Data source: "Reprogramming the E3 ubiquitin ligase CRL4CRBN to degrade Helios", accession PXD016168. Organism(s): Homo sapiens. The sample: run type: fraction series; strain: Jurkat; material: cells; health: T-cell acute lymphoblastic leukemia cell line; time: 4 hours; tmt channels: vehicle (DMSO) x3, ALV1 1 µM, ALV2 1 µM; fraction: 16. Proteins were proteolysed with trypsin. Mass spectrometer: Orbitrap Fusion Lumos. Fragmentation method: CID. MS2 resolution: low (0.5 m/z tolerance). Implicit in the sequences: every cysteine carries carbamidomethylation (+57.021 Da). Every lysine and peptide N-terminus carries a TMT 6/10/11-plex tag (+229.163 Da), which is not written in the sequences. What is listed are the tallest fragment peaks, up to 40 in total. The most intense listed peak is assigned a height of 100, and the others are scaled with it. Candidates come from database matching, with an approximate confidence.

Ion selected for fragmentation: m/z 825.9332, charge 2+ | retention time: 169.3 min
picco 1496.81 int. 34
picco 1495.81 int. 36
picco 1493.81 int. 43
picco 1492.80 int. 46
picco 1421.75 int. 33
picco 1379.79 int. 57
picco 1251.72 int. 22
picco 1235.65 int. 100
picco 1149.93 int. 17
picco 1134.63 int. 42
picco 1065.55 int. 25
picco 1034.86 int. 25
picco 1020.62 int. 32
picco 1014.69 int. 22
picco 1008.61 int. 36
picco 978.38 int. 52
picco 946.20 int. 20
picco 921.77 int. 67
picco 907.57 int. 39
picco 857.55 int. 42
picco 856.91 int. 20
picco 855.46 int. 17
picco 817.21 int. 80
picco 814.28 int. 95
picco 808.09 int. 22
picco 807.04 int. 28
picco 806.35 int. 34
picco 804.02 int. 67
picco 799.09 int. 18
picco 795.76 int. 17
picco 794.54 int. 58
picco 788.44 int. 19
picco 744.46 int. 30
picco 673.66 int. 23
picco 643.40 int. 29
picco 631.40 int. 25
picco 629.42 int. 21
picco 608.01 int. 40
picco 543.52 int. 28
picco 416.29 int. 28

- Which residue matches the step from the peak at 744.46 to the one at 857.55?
  The two peaks differ by 113.09; this matches leucine or isoleucine (L/I), residue mass 113.08.

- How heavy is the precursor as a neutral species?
  1649.852 Da, the result of (m/z minus 1.00728) times 2.

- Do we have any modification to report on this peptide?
  No reportable modification.

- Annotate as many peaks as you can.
  416.29 b1, 631.40 b3, 643.40 y5, 744.46 y6, 794.54 b4, 817.21 prec-H2O++, 857.55 y7, 907.57 b5, 1008.61 b6, 1020.62 y8, 1065.55 b7, 1134.63 y9, 1235.65 y10, 1251.72 b8, 1379.79 b9

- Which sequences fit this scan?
  WTNYLTGWQPR
Posterior probability: 0.99
Not ruled out: none

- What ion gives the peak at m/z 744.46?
  Identity of m/z 744.46: y6 - the last 6 residues (TGWQPR), charge 1+.